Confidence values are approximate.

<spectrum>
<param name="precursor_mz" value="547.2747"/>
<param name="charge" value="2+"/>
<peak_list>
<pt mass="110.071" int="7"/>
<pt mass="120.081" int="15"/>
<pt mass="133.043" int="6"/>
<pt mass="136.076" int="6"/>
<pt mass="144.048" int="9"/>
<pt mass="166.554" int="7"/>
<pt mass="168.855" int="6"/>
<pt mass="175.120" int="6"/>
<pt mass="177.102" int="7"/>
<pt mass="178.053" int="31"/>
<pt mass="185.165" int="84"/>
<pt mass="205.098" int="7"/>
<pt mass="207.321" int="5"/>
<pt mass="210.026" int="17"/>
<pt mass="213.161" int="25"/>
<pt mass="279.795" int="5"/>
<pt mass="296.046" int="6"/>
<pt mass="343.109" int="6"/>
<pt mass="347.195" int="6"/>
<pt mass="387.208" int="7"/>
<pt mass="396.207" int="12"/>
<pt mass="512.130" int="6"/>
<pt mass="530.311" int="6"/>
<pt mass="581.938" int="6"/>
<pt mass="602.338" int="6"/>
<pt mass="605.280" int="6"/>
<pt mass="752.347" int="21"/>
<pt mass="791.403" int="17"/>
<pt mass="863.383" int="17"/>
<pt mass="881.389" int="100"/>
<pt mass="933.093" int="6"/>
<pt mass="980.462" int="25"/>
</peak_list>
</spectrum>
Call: IVEFEEEAK 0.99
PTMs: none; Chemical formula: C49H76N10O18; Backbone bonds with an ion: 5 of 8; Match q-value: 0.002; Protein: Aprataxin (APTX, Q7Z2E3); Position in protein: 111-119; Species: Homo sapiens; Observed mass: 1092.535 Da
Peak assignments:
- imm F, 120.081
- a2, 185.165
- b2, 213.161
- y3, 347.195
- y5, 605.280
- y6, 752.347
- y7-H2O, 863.383
- y7, 881.389
- y8, 980.462

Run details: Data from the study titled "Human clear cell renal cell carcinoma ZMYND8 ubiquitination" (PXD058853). The specimen is from Homo sapiens. The protease here was trypsin. Tandem mass spectra were obtained on LTQ Orbitrap Elite. The software merged each recognised isotope cluster into one peak at charge 1.